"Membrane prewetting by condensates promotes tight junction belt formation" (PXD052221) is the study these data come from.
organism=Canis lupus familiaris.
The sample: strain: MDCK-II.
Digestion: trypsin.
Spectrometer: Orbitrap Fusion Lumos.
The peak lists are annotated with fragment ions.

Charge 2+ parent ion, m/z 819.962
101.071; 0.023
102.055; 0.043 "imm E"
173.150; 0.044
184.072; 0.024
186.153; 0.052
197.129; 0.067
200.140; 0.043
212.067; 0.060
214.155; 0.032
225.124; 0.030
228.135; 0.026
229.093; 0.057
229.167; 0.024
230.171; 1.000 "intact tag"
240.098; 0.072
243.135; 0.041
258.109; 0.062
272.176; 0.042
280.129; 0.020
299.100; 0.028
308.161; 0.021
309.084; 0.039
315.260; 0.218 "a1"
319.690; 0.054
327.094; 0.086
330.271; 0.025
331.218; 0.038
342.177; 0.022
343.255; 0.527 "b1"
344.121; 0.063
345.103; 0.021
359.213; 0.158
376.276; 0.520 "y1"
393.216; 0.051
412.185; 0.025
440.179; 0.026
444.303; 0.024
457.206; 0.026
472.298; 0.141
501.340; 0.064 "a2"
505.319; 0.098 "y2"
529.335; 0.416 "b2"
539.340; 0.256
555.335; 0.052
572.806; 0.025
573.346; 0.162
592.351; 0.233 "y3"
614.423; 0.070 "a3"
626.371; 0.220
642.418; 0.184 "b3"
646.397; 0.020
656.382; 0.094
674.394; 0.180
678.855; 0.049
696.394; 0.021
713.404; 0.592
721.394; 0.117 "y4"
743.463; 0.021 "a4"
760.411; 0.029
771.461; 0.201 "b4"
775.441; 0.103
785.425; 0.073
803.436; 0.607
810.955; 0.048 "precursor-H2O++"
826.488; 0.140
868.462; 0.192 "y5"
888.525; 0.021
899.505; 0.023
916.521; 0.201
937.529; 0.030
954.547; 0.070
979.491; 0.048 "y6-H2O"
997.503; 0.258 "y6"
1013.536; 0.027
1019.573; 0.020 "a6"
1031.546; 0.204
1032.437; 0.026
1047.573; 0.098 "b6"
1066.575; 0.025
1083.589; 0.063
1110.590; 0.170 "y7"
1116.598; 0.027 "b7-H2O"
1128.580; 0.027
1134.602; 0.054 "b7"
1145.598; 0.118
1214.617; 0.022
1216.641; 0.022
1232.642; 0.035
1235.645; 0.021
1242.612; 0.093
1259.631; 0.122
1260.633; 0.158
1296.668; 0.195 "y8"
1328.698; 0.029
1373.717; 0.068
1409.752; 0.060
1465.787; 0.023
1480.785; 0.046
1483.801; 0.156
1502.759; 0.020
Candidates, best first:
  (+229.16)-LWIEFESEK(+229.16) (high, 99%)
Modifications: a TMT 6/10/11-plex tag on the N-terminus and a TMT 6/10/11-plex tag on K9
Formula: C72[13C]8H121N13[15N]2O21
Calculated mass: 1637.9071 Da
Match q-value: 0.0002
Order not shown by the fragments: none